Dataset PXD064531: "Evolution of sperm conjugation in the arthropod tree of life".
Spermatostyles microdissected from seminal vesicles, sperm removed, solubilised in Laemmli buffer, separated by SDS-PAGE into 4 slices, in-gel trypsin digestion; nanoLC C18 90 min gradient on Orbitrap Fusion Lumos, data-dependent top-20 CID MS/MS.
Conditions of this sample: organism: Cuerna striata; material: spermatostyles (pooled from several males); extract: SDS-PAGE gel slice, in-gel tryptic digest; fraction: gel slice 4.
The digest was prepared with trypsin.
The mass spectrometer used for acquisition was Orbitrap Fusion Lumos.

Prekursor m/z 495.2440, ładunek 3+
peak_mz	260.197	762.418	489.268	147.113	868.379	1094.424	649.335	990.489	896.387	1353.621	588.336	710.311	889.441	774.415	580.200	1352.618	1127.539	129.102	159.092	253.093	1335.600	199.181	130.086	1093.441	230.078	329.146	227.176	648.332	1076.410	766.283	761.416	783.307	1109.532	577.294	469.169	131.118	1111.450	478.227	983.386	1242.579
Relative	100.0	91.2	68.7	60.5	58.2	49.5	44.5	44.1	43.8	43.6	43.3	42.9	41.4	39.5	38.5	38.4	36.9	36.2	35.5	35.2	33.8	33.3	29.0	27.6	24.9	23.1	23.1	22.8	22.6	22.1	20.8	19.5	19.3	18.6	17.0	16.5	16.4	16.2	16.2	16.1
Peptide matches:
1. LQDHTDWVNDIK, 0.99
Mods: none
Formula: C65H98N18O22
Theoretical neutral mass: 1482.7103 Da
Precursor mass error: -0.1 ppm
Matched intensity: 59%
Source protein: 1-Cys peroxiredoxin (g.13796, A0A1B6G202)
Neutral mass: 1482.710 Da
Order taken from the database: L1-Q2, N9-D10
Identified fragments: y1 at 147.113, y2 at 260.197, y4 at 489.268, y5 at 588.336, y6 at 774.415, y7 at 889.441, y8 at 990.489, y9 at 1127.539, y10 at 1242.579, b6 at 710.311, b7 at 896.387, y1-H2O at 129.102, y1-NH3 at 130.086, y9-H2O at 1109.532, y11-H2O at 1352.618, internal-ND at 230.078, internal-DH at 253.093, internal-VND at 329.146, internal-DHTD at 469.169, imm(W) at 159.092, y11-H2O M+1 at 1353.621